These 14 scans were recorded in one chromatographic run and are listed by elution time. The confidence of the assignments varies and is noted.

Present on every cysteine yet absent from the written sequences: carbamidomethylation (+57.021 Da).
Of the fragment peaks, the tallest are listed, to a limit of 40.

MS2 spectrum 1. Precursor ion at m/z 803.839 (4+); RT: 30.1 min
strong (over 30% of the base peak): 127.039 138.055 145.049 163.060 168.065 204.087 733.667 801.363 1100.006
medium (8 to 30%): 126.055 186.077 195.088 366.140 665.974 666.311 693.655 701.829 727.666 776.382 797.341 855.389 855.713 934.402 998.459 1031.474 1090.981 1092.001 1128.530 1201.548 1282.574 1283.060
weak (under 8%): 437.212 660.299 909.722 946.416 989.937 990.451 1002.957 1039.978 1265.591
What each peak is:
| m/z | ion |
|---|---|
| 138.055 | HexNAc fragment oxonium |
| 168.065 | HexNAc-2H2O oxonium |
| 186.077 | HexNAc-H2O oxonium |
| 195.088 | b2 |
| 204.087 | HexNAc oxonium |
| 366.140 | HexHexNAc oxonium |
| 437.212 | b4 |
| 665.974 | Y0+++ |
| 666.311 | Y0+++ M+1 |
| 733.667 | Y1+++ |
| 797.341 | b8 |
| 801.363 | Y2+++ |
| 855.389 | Y3+++ |
| 934.402 | b9 |
| 998.459 | Y0++ |
| 1100.006 | Y1++ |
| 1201.548 | Y2++ |
| 1282.574 | Y3++ |
Call: HGLESASDHHGN[Glycan:HexNAc2Hex5]FSITMR - 0.90
Mods: an N-glycan of composition HexNAc2Hex5 on N12; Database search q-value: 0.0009; Source protein: V-type immunoglobulin domain-containing suppressor of T-cell activation (VSIR, Q9H7M9)

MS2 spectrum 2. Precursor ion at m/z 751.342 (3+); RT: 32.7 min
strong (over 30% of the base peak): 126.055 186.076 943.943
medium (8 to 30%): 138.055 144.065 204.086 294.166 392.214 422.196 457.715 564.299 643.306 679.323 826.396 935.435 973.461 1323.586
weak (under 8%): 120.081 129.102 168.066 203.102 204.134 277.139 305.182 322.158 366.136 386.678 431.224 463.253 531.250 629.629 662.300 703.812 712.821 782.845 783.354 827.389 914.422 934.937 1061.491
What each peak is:
| m/z | ion |
|---|---|
| 120.081 | imm F |
| 129.102 | y1-H2O |
| 138.055 | HexNAc fragment oxonium |
| 144.065 | HexNAc fragment oxonium |
| 168.066 | HexNAc-2H2O oxonium |
| 186.076 | HexNAc-H2O oxonium |
| 204.086 | HexNAc oxonium |
| 204.134 | y2 |
| 277.139 | b2-NH3 |
| 294.166 | b2 |
| 305.182 | y3 |
| 322.158 | b5++ |
| 366.136 | HexHexNAc oxonium |
| 386.678 | b6++ |
| 392.214 | y4 |
| 422.196 | b7++ |
| 431.224 | b3 |
| 457.715 | b8++ |
| 463.253 | y5 |
| 531.250 | b9++ |
| 564.299 | y6 |
| 629.629 | Y0+++ |
| 643.306 | b5 |
| 662.300 | b11++ |
| 679.323 | y7 |
| 703.812 | b12-H2O++ |
| 712.821 | b12++ |
| 782.845 | b14-H2O++ |
| 826.396 | y8 |
| 914.422 | b8 |
| 943.943 | Y0++ |
| 973.461 | y9 |
| 1061.491 | b9 |
| 1323.586 | b11 |
Call: HRHPDEAAFFDTASTGK, carrying O-linked sugar of composition HexNAc1Hex1 (+365.132 Da) at an undetermined site - 0.90

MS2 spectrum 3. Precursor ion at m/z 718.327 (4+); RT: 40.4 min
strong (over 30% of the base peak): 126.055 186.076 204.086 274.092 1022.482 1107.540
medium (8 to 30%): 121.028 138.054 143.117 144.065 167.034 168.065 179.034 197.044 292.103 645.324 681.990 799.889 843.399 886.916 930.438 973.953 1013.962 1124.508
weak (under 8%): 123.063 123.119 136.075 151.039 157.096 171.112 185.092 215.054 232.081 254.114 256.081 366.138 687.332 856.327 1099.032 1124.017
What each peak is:
| m/z | ion |
|---|---|
| 138.054 | HexNAc fragment oxonium |
| 143.117 | a2 |
| 144.065 | HexNAc fragment oxonium |
| 157.096 | internal PS-CO |
| 168.065 | HexNAc-2H2O oxonium |
| 171.112 | b2 |
| 185.092 | internal PS |
| 186.076 | HexNAc-H2O oxonium |
| 204.086 | HexNAc oxonium |
| 274.092 | NeuAc-H2O oxonium |
| 292.103 | NeuAc oxonium |
| 366.138 | HexHexNAc oxonium |
| 645.324 | y5 |
| 681.990 | y19+++ |
| 687.332 | y12++ |
| 799.889 | y14++ |
| 843.399 | y15++ |
| 886.916 | y16++ |
| 930.438 | y17++ |
| 973.953 | y18++ |
| 1013.962 | y19-NH3++ |
| 1022.482 | y19++ |
| 1107.540 | Y0++ |
Call: AVPSSSSPQAQALTEDGRPCR with O-linked sugar of composition HexNAc1Hex1NeuAc1 (+656.228 Da) (unlocalised) - 0.90

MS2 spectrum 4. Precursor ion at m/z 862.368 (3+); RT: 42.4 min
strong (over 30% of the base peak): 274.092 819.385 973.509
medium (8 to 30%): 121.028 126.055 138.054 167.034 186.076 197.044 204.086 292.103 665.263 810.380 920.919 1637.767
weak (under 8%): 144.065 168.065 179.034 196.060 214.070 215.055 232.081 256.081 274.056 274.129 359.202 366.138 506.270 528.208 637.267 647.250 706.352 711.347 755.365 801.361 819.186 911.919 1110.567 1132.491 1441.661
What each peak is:
| m/z | ion |
|---|---|
| 138.054 | HexNAc fragment oxonium |
| 144.065 | HexNAc fragment oxonium |
| 168.065 | HexNAc-2H2O oxonium |
| 186.076 | HexNAc-H2O oxonium |
| 204.086 | HexNAc oxonium |
| 274.092 | NeuAc-H2O oxonium |
| 292.103 | NeuAc oxonium |
| 359.202 | y3 |
| 366.138 | HexHexNAc oxonium |
| 506.270 | y4 |
| 528.208 | b5 |
| 637.267 | a6 |
| 647.250 | b6-H2O |
| 665.263 | b6 |
| 706.352 | y6 |
| 711.347 | y13++ |
| 819.385 | Y0++ |
| 920.919 | Y1++ |
| 973.509 | y9 |
| 1110.567 | y10 |
| 1132.491 | b11 |
| 1637.767 | Y0 |
Call: ESSSHHPGIAEFPSR with O-linked sugar of composition HexNAc1Hex1NeuAc2 (+947.323 Da) (unlocalised) - 0.90

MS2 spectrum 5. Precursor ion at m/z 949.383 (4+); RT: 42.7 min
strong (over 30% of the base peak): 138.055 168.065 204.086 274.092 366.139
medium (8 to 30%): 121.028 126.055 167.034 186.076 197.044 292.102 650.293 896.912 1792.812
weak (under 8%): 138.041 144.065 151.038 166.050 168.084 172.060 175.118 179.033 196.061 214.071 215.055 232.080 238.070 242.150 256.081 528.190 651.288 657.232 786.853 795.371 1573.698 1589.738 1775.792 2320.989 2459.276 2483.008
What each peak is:
| m/z | ion |
|---|---|
| 138.055 | HexNAc fragment oxonium |
| 144.065 | HexNAc fragment oxonium |
| 168.065 | HexNAc-2H2O oxonium |
| 175.118 | y1 |
| 186.076 | HexNAc-H2O oxonium |
| 204.086 | HexNAc oxonium |
| 242.150 | b2 |
| 274.092 | NeuAc-H2O oxonium |
| 292.102 | NeuAc oxonium |
| 366.139 | HexHexNAc oxonium |
| 528.190 | Hex2HexNAc oxonium |
| 650.293 | y5 |
| 657.232 | HexHexNAcNeuAc oxonium |
| 795.371 | Y0++ |
| 896.912 | Y1++ |
| 1589.738 | Y0 |
| 1792.812 | Y1 |
Call: LQNNENN[Glycan:HexNAc4Hex5NeuAc2]ISCVER - 0.90
Mods: an N-glycan of composition HexNAc4Hex5NeuAc2 on N7; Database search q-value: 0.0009

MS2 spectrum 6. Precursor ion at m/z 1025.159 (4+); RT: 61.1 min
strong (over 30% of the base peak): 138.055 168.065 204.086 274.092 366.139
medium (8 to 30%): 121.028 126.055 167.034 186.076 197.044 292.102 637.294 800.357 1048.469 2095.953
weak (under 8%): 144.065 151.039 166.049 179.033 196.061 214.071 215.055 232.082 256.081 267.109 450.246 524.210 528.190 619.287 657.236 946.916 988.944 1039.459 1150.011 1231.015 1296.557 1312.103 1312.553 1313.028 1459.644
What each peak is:
| m/z | ion |
|---|---|
| 138.055 | HexNAc fragment oxonium |
| 144.065 | HexNAc fragment oxonium |
| 168.065 | HexNAc-2H2O oxonium |
| 186.076 | HexNAc-H2O oxonium |
| 204.086 | HexNAc oxonium |
| 267.109 | b2 |
| 274.092 | NeuAc-H2O oxonium |
| 292.102 | NeuAc oxonium |
| 366.139 | HexHexNAc oxonium |
| 450.246 | y3 |
| 524.210 | b5 |
| 528.190 | Hex2HexNAc oxonium |
| 619.287 | b6-H2O |
| 637.294 | b6 |
| 657.236 | HexHexNAcNeuAc oxonium |
| 800.357 | b7 |
| 1048.469 | Y1++ |
| 1150.011 | Y2++ |
Call: EHEGAIYPDN[Glycan:HexNAc4Hex5NeuAc2]TTDFQR - 0.90
Mods: an N-glycan of composition HexNAc4Hex5NeuAc2 on N10; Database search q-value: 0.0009; Source protein: Ceruloplasmin (CP, P00450)

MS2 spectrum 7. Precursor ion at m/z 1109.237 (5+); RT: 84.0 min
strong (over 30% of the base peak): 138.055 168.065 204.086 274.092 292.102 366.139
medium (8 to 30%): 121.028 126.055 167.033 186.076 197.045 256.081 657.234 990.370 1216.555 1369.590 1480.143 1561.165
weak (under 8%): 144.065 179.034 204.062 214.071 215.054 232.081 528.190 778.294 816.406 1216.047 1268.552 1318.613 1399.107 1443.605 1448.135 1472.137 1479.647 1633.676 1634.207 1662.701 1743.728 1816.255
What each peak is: no assignments
Call: no confident match

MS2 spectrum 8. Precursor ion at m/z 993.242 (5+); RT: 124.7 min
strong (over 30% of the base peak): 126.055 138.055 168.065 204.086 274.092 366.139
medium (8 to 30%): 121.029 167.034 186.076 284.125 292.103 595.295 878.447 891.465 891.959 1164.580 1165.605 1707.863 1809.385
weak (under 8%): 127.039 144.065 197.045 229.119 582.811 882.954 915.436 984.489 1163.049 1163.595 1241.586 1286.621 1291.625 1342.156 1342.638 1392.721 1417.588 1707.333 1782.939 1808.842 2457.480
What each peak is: no assignments
Call: no reliable match

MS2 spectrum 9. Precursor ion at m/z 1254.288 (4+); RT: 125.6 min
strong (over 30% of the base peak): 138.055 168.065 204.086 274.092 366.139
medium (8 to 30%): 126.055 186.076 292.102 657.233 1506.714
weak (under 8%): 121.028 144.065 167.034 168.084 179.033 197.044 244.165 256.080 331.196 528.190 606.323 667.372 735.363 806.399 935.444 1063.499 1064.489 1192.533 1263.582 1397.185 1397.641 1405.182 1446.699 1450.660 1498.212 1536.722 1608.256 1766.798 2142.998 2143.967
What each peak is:
| m/z | ion |
|---|---|
| 138.055 | HexNAc fragment oxonium |
| 144.065 | HexNAc fragment oxonium |
| 168.065 | HexNAc-2H2O oxonium |
| 186.076 | HexNAc-H2O oxonium |
| 204.086 | HexNAc oxonium |
| 244.165 | y2 |
| 274.092 | NeuAc-H2O oxonium |
| 292.102 | NeuAc oxonium |
| 331.196 | y3 |
| 366.139 | HexHexNAc oxonium |
| 528.190 | Hex2HexNAc oxonium |
| 606.323 | y5 |
| 657.233 | HexHexNAcNeuAc oxonium |
| 667.372 | b6 |
| 735.363 | y6 |
| 806.399 | y7 |
| 935.444 | y8 |
| 1063.499 | y9 |
| 1192.533 | y10 |
| 1263.582 | y11 |
| 1405.182 | Y0++ |
| 1506.714 | Y1++ |
| 1536.722 | y14 |
| 1608.256 | Y2++ |
| 1766.798 | y16 |
| 2142.998 | y19 |
Call: LPTQN[Glycan:HexNAc4Hex5NeuAc2]ITFQTESSVAEQEAEFQSPK - 0.90
Mods: an N-glycan of composition HexNAc4Hex5NeuAc2 on N5; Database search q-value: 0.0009; Source protein: Inter-alpha-trypsin inhibitor heavy chain H4 (ITIH4, Q14624)

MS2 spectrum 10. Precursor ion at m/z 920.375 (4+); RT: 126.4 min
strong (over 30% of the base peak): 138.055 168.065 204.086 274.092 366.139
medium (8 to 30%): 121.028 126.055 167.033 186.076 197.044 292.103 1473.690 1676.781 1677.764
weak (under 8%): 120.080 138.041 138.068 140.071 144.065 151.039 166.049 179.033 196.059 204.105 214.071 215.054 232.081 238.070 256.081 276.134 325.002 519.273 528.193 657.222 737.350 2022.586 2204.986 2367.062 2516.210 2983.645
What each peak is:
| m/z | ion |
|---|---|
| 120.080 | imm F |
| 138.055 | HexNAc fragment oxonium |
| 144.065 | HexNAc fragment oxonium |
| 168.065 | HexNAc-2H2O oxonium |
| 186.076 | HexNAc-H2O oxonium |
| 204.086 | HexNAc oxonium |
| 274.092 | NeuAc-H2O oxonium |
| 276.134 | b3 |
| 292.103 | NeuAc oxonium |
| 366.139 | HexHexNAc oxonium |
| 519.273 | y5 |
| 528.193 | Hex2HexNAc oxonium |
| 737.350 | b7 |
| 1473.690 | Y0 |
| 1676.781 | Y1 |
Call: GAFISN[Glycan:HexNAc4Hex5NeuAc2]FSMTVDGK - 0.90
Mods: an N-glycan of composition HexNAc4Hex5NeuAc2 on N6; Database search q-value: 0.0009; Source protein: Inter-alpha-trypsin inhibitor heavy chain H2 (ITIH2, P19823)

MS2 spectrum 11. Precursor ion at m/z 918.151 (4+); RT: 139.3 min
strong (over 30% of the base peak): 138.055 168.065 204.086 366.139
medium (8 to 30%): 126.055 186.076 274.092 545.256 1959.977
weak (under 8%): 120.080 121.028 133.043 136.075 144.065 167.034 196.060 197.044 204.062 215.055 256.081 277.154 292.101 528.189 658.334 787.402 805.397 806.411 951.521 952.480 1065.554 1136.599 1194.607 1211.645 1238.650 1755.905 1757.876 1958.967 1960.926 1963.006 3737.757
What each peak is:
| m/z | ion |
|---|---|
| 120.080 | imm F |
| 136.075 | imm Y |
| 138.055 | HexNAc fragment oxonium |
| 144.065 | HexNAc fragment oxonium |
| 168.065 | HexNAc-2H2O oxonium |
| 186.076 | HexNAc-H2O oxonium |
| 204.086 | HexNAc oxonium |
| 274.092 | NeuAc-H2O oxonium |
| 277.154 | b2 |
| 292.101 | NeuAc oxonium |
| 366.139 | HexHexNAc oxonium |
| 528.189 | Hex2HexNAc oxonium |
| 545.256 | y5 |
| 658.334 | y6 |
| 787.402 | b8-NH3 |
| 805.397 | y7 |
| 952.480 | y8 |
| 1065.554 | y9 |
| 1136.599 | y10 |
| 1194.607 | b11-NH3 |
| 1211.645 | b11 |
| 1755.905 | Y0 |
| 1958.967 | Y1 |
| 1959.977 | Y1 M+1 |
Call: YLGN[Glycan:HexNAc4Hex5NeuAc1]ATAIFFLPDEGK - 0.90
Mods: an N-glycan of composition HexNAc4Hex5NeuAc1 on N4; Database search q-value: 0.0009; Source protein: Alpha-1-antitrypsin (SERPINA1, P01009)

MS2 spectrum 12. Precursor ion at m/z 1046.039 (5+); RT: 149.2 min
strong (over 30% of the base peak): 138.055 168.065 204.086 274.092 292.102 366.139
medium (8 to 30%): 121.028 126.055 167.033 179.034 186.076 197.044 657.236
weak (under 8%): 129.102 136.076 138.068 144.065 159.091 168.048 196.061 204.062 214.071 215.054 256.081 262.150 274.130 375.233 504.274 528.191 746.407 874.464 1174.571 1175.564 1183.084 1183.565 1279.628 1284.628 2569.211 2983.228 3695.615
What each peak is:
| m/z | ion |
|---|---|
| 138.055 | HexNAc fragment oxonium |
| 144.065 | HexNAc fragment oxonium |
| 168.065 | HexNAc-2H2O oxonium |
| 186.076 | HexNAc-H2O oxonium |
| 204.086 | HexNAc oxonium |
| 262.150 | y2 |
| 274.092 | NeuAc-H2O oxonium |
| 292.102 | NeuAc oxonium |
| 366.139 | HexHexNAc oxonium |
| 375.233 | y3 |
| 504.274 | y4 |
| 528.191 | Hex2HexNAc oxonium |
| 657.236 | HexHexNAcNeuAc oxonium |
| 746.407 | y6 |
| 874.464 | y7 |
| 1183.084 | Y0++ |
| 1279.628 | y11 |
| 1284.628 | Y1++ |
Call: AALAAFNAQNN[Glycan:HexNAc5Hex6NeuAc3]GSNFQLEEISR - 0.90
Mods: an N-glycan of composition HexNAc5Hex6NeuAc3 on N11; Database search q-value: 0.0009; Source protein: Alpha-2-HS-glycoprotein (AHSG, P02765)

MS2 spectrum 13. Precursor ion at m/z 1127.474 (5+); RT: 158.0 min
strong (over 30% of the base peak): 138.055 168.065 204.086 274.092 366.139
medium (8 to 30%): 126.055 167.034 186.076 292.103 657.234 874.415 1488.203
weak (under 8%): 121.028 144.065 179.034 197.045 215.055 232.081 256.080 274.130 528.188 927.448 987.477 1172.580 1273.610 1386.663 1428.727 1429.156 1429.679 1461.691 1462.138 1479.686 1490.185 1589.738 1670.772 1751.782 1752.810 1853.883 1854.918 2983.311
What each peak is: no assignments
Call: unknown

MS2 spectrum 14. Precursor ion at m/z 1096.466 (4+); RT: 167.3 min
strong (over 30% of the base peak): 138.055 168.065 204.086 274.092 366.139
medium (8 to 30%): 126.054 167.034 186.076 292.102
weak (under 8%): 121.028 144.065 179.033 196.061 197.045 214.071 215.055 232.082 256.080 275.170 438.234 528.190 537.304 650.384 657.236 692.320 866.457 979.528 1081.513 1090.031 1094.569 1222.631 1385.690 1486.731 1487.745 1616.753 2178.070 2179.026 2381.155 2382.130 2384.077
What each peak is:
| m/z | ion |
|---|---|
| 138.055 | HexNAc fragment oxonium |
| 144.065 | HexNAc fragment oxonium |
| 168.065 | HexNAc-2H2O oxonium |
| 186.076 | HexNAc-H2O oxonium |
| 204.086 | HexNAc oxonium |
| 274.092 | NeuAc-H2O oxonium |
| 275.170 | y3 |
| 292.102 | NeuAc oxonium |
| 366.139 | HexHexNAc oxonium |
| 438.234 | y4 |
| 528.190 | Hex2HexNAc oxonium |
| 537.304 | y5 |
| 650.384 | y6 |
| 657.236 | HexHexNAcNeuAc oxonium |
| 692.320 | b6 |
| 866.457 | y8 |
| 979.528 | y9 |
| 1094.569 | y10 |
| 1222.631 | y11 |
| 1385.690 | y12 |
| 1486.731 | y13 |
| 1487.745 | y13 M+1 |
| 2178.070 | Y0 |
| 2381.155 | Y1 |
Call: SLTFN[Glycan:HexNAc4Hex5NeuAc2]ETYQDISELVYGAK - 0.90
Mods: an N-glycan of composition HexNAc4Hex5NeuAc2 on N5; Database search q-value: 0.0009; Source protein: Antithrombin-III (SERPINC1, P01008)

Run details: The sample was obtained from Homo sapiens. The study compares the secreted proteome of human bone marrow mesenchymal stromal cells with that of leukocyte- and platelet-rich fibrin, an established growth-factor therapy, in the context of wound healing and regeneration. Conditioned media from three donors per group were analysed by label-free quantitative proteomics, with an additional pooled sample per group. The sample: material: L-PRF conditioned medium; extract: conditioned medium, 3 kDa ultrafiltration. Enzyme: trypsin. Mass spectrometer: LTQ Orbitrap Elite. Fragmentation method: HCD.